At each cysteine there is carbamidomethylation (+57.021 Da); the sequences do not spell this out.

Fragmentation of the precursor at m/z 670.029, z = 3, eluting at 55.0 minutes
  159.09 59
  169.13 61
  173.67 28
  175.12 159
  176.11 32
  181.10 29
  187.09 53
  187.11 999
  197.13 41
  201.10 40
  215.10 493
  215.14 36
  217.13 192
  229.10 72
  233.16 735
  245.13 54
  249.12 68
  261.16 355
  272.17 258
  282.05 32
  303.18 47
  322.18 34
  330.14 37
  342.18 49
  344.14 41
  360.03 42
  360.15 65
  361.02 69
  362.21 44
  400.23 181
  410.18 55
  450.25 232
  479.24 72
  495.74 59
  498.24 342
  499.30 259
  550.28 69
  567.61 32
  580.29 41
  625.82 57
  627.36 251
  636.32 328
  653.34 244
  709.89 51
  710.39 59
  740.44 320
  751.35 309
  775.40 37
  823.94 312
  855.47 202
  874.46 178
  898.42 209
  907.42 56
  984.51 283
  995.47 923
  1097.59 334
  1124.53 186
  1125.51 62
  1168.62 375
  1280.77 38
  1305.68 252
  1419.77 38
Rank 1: IFTPMLHALEDLQVQPR (prob. 99%)
Modified residues: none; Monoisotopic mass: 2007.0612 Da; Matched intensity: 50%; Cleavages seen: 15 of 16; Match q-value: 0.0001; Order taken from the database: I1-F2
Interpreted peaks:
- y1, 175.12
- y2, 272.17
- y3, 400.23
- y4, 499.30
- y5, 627.36
- y6, 740.44
- y7, 855.47
- y8, 984.51
- y9, 1097.59
- y10, 1168.62
- y11, 1305.68
- y11^2+, 653.34
- y12^2+, 709.89
- y13^2+, 775.40
- y14^2+, 823.94
- y15^2+, 874.46
- b2, 261.16
- b3, 362.21
- b11-H2O^2+, 625.82
- a2, 233.16
- int PM-CO, 201.10
- int PM, 229.10
- int ML, 245.13
- int FT, 249.12
- int LHA, 322.18
- int TPM, 330.14
- int PML, 342.18
- int PMLH, 479.24
- int PMLHA, 550.28

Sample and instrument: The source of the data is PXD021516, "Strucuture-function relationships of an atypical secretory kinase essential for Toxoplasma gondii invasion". The material is from Toxoplasma gondii GT1. Proteolysis was carried out with trypsin. Source instrument: Q Exactive Plus.